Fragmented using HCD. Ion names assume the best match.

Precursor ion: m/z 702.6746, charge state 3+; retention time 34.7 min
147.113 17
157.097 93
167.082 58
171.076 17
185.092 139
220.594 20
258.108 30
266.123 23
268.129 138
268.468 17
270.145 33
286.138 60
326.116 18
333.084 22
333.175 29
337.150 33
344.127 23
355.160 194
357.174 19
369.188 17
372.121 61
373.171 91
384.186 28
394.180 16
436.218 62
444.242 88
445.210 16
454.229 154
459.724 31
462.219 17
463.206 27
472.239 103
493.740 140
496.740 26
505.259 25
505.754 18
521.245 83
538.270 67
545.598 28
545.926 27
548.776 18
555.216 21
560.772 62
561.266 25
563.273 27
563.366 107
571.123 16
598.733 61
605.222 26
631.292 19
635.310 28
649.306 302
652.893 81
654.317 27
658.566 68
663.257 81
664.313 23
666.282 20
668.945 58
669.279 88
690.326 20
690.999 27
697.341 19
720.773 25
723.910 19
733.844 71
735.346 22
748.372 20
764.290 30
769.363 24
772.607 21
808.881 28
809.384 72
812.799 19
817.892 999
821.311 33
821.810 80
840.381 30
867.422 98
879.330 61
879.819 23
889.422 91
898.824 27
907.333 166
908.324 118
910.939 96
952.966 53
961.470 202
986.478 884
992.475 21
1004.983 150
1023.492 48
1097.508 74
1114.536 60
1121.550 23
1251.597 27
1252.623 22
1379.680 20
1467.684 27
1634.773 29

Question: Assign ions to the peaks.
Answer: 147.113 = y1 | 157.097 = a2 | 167.082 = b2-18 | 185.092 = b2 | 266.123 = int HQ | 268.129 = b3-18 | 286.138 = b3 | 333.175 = y3 | 355.160 = b4-18 | 373.171 = b4 | 384.186 = int PASGA | 394.180 = int GAHQ | 444.242 = a5 | 445.210 = y8^2 | 454.229 = b5-18 | 462.219 = y4 | 472.239 = b5 | 493.740 = y9^2 | 496.740 = b11^2 | 521.245 = int PASGAH | 560.772 = b12^2 | 563.273 = y5 | 649.306 = b14-17^2 | 664.313 = y6 | 690.326 = y13^2 | 733.844 = y14^2 | 769.363 = y15^2 | 808.881 = y16-18^2 | 809.384 = y16-17^2 | 817.892 = y16^2 | 867.422 = y17^2 | 889.422 = y8 | 910.939 = y18^2 | 961.470 = y19^2 | 986.478 = y9 | 992.475 = b11 | 1004.983 = y20^2 | 1097.508 = y10-17 | 1114.536 = y10 | 1251.597 = y11 | 1634.773 = y16

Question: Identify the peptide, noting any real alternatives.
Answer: PSTSVPASGAHQPPQTTEGEK
How sure: 99%

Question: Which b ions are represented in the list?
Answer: b2, b3, b4, b5, b11 and b12.

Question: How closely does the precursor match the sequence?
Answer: The error is -0.3 ppm relative to the theoretical m/z of 702.6748.